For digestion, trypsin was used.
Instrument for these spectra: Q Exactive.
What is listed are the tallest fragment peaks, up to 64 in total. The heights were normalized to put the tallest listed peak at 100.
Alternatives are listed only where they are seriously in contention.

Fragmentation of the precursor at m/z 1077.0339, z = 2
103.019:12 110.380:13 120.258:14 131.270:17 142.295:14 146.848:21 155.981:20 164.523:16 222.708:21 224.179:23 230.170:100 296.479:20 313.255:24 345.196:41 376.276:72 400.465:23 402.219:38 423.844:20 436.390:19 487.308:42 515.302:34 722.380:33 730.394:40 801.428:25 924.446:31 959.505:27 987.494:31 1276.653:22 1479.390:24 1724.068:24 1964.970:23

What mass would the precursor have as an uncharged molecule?
2152.053 Da [(m/z − 1.00728) × 2].

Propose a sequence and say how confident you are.
- (+229.16)-DGLTNAGELESDSGSDK(+229.16), very high

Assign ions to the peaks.
230.170: whole tag | 345.196: b1 | 376.276: y1 | 402.219: b2 | 487.308: a3 | 515.302: b3 | 722.380: y5 | 730.394: b5 | 801.428: b6 | 924.446: y7 | 959.505: a8 | 987.494: b8

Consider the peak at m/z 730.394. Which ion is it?
m/z 730.394 = b5; the first 5 residues (DGLTN), charge 1+.